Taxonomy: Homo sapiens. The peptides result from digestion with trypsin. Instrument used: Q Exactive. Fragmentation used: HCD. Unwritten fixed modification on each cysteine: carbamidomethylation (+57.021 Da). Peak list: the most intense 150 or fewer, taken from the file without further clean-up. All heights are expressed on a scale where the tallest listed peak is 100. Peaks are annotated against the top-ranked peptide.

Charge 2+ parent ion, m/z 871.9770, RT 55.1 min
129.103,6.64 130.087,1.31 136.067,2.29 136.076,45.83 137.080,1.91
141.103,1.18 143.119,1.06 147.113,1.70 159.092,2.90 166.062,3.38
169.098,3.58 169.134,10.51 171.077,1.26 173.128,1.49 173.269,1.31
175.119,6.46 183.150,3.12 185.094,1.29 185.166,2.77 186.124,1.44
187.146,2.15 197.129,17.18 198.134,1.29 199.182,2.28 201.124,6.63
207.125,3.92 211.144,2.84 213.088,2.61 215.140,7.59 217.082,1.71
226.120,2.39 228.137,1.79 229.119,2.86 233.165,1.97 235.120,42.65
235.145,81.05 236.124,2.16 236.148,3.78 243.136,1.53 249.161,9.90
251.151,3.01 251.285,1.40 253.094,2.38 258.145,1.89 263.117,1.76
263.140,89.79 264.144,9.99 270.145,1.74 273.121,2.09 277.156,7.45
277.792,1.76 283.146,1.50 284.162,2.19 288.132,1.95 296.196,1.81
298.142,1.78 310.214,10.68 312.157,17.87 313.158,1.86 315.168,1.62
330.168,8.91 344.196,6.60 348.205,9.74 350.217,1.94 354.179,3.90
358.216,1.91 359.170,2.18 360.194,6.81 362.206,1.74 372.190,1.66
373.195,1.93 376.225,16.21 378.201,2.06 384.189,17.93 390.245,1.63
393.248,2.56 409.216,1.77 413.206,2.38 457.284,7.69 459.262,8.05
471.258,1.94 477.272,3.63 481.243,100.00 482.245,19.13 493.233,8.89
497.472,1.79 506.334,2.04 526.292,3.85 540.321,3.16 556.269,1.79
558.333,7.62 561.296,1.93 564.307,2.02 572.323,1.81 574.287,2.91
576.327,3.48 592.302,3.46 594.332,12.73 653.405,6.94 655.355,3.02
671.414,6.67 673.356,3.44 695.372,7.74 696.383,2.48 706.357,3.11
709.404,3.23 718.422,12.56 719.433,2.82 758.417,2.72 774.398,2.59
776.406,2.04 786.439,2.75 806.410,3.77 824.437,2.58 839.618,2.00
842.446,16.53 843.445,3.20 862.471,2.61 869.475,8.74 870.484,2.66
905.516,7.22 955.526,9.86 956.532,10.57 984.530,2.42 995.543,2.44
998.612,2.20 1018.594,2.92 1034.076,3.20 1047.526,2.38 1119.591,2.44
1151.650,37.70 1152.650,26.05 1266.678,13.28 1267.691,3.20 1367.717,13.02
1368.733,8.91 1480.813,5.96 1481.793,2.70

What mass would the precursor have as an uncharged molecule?
(m/z − 1.00728) × 2 = 1741.939 Da.

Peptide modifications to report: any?
No, none.

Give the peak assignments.
384.189 (y3), 481.243 (y4), 594.332 (y5), 695.372 (y6), 842.446 (y7), 955.526 (y8), 1151.650 (y10), 576.327 (y10^2), 1266.678 (y11), 1367.717 (y12), 1480.813 (y13), 263.140 (b2), 376.225 (b3), 477.272 (b4), 592.302 (b5), 229.119 (y2-H2O), 824.437 (y7-H2O), 358.216 (b3-H2O), 459.262 (b4-H2O), 574.287 (b5-H2O), 235.145 (a2), 564.307 (a5), 169.134 (int PV-CO), 183.150 (int LP-CO), 185.094 (int DP-CO), 187.146 (int LT-CO), 197.129 (int PV), 207.125 (int PH-CO), 211.144 (int LP), 213.088 (int DP), 215.140 (int LT), 217.082 (int TD), 235.120 (int PH), 249.161 (int YL-CO), 251.151 (int HI), 277.156 (int YL), 310.214 (int PVL), 312.157 (int DPV), 330.168 (int LTD), 344.196 (int LFT-H2O), 348.205 (int LPH), 360.194 (int YLT-H2O), 362.206 (int LFT), 378.201 (int YLT), 413.206 (int TDPV), 457.284 (int PVLF), 493.233 (int YLTD), 558.333 (int PVLFT), 671.414 (int PVLFTL), 136.076 (Imm-Y), 137.080 (Imm-Y M+1), 198.134 (int PV M+1), 236.124 (int PH M+1), 236.148 (a2 M+1), 264.144 (b2 M+1), 313.158 (int DPV M+1), 482.245 (y4 M+1), 843.445 (y7 M+1), 956.532 (y8 M+1), 1152.650 (y10 M+1), 1267.691 (y11 M+1)

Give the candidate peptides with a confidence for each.
1) VYLTDPVLFTLPHID (near certain)

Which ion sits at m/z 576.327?
The signal at m/z 576.327 corresponds to y10^2, namely the last 10 residues (PVLFTLPHID), charge 2+.

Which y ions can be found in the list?
y3, y4, y5, y6, y7, y8, y10, y11, y12 and y13.

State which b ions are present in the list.
b2, b3, b4 and b5.